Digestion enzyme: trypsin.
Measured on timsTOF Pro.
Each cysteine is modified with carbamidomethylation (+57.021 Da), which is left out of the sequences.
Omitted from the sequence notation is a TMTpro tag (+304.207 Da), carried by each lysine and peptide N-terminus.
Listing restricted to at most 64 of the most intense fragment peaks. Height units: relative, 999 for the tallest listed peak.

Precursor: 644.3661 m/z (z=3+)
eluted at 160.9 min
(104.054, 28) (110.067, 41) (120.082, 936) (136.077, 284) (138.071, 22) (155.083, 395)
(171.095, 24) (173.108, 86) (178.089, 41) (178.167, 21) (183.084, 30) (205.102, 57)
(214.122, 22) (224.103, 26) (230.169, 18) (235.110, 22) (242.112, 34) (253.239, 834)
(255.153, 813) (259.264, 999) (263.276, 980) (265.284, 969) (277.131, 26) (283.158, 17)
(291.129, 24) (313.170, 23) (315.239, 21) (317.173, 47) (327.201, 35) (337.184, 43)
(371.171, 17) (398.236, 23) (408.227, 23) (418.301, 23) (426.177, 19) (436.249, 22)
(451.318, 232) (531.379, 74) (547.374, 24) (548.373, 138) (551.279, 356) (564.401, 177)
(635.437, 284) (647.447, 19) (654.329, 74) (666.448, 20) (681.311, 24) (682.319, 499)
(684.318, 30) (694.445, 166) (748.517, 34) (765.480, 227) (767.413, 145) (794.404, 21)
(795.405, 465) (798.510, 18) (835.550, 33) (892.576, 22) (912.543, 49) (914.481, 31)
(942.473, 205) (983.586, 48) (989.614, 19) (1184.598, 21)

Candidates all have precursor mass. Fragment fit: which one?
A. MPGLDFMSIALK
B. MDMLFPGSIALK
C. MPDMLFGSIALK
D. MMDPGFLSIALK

B. Matched ions (b and y): 6 for A, 12 for B, 7 for C and 7 for D.

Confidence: near certain
Peak labels: {"104.054": "imm M", "120.082": "imm F", "224.103": "int PGS-H2O", "242.112": "int PGS", "436.249": "b1+", "451.318": "y1+", "547.374": "y2-NH3+", "551.279": "b2+", "564.401": "y2+", "635.437": "y3+", "654.329": "a3+", "682.319": "b3+", "748.517": "y4+", "767.413": "a4+", "795.405": "b4+", "835.550": "y5+", "892.576": "y6+", "914.481": "a5+", "942.473": "b5+", "989.614": "y7+"}